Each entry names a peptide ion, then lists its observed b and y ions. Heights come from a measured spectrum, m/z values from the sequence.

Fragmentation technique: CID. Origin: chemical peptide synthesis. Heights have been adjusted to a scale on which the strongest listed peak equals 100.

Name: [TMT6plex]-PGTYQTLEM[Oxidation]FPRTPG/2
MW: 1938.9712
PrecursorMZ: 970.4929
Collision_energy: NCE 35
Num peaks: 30
384.244 10 b2
430.241 8 y4
485.292 25 b3
527.294 37 y5
532.266 7 y9(2+)
582.790 2 y10(2+)
648.355 23 b4
674.362 27 y6
728.350 7 y12(2+)
776.414 42 b5
778.874 10 y13(2+)
807.385 17 y14(2+)
821.397 43 y7
833.927 47 b12(2+)
877.462 50 b6
884.451 55 b13(2+)
932.977 70 b14(2+)
950.440 20 y8
990.546 30 b7
1063.524 12 y9
1119.588 100 b8
1164.572 18 y10
1266.624 20 b9
1292.630 15 y11
1413.692 35 b10
1455.694 15 y12
1510.745 3 b11
1556.741 3 y13
1613.763 5 y14
1767.894 3 b13

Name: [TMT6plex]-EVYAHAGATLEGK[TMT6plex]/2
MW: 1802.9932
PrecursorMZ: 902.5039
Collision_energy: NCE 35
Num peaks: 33
359.213 36 b1
376.276 11 y1
433.297 50 y2
450.742 1 b6(2+)
458.281 41 b2
479.253 2 b7(2+)
514.772 1 b8(2+)
556.817 8 y9(2+)
562.340 23 y3
565.296 1 b9(2+)
592.335 2 y10(2+)
621.345 70 b3
673.867 6 y11(2+)
675.424 25 y4
686.359 2 b11(2+)
692.382 99 b4
714.870 3 b12(2+)
723.401 12 y12(2+)
776.472 38 y5
829.441 100 b5
847.509 21 y6
904.530 8 y7
957.499 25 b7
975.567 87 y8
1028.536 23 b8
1112.626 86 y9
1129.584 6 b9
1183.663 41 y10
1242.668 6 b10
1346.727 34 y11
1371.711 29 b11
1428.732 5 b12
1445.795 15 y12

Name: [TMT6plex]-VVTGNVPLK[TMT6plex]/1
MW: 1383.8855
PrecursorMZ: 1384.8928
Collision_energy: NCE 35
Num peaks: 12
428.307 4 b2
489.360 2 y2
529.355 6 b3
586.413 100 y3
685.481 11 y4
700.419 60 b5
799.524 94 y5
856.545 12 y6
896.540 4 b7
957.593 29 y7
1009.624 25 b8
1056.661 32 y8

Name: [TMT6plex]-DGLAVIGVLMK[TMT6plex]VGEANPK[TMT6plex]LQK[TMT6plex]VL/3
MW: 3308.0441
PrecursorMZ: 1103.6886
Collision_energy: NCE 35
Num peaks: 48
345.197 19 b1
402.219 11 b2
415.289 2 y5(2+)
515.303 31 b3
586.340 67 b4
588.428 17 y3
642.444 26 y7(2+)
685.408 70 b5
699.466 22 y8(2+)
716.487 26 y4
734.984 22 y9(2+)
778.486 39 b11(2+)
798.492 43 b6
799.506 22 y10(2+)
828.016 48 y11(2+)
829.571 39 y5
855.514 37 b7
856.531 35 b13(2+)
877.551 6 y12(2+)
921.052 69 b14(2+)
954.582 41 b8
956.571 46 b15(2+)
1013.592 100 b16(2+)
1056.180 44 y13(2+)
1062.119 15 b17(2+)
1067.666 43 b9
1121.700 20 y14(2+)
1178.242 63 y15(2+)
1186.829 7 y6
1198.707 17 b10
1227.776 20 y16(2+)
1240.748 19 b18(2+)
1256.287 52 y17(2+)
1283.881 96 y7
1297.290 13 b19(2+)
1312.829 83 y18(2+)
1361.319 19 b20(2+)
1362.363 69 y19(2+)
1397.924 80 y8
1454.424 6 y21(2+)
1468.962 28 y9
1482.934 24 y22(2+)
1555.965 7 b11
1598.004 7 y10
1655.026 44 y11
1754.094 13 y12
1841.097 6 b14
1912.134 7 b15

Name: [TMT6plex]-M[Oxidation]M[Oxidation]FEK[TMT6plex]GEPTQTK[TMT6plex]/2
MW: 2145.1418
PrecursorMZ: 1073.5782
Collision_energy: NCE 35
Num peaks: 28
376.276 10 y1
377.206 5 b1
477.323 11 y2
605.382 9 y3
607.819 3 b6(2+)
672.341 6 b7(2+)
673.906 11 y8(2+)
706.430 2 y4
720.867 1 b8(2+)
738.427 3 y9(2+)
800.352 10 b4
803.482 100 y5
811.961 3 y10(2+)
835.420 2 b10(2+)
885.479 13 y11(2+)
885.944 2 b11(2+)
932.525 8 y6
989.547 29 y7
1157.610 8 b5
1214.631 3 b6
1343.674 24 b7
1346.804 29 y8
1475.847 4 y9
1541.774 4 b9
1622.915 4 y10
1669.833 4 b10
1769.951 4 y11
1770.881 4 b11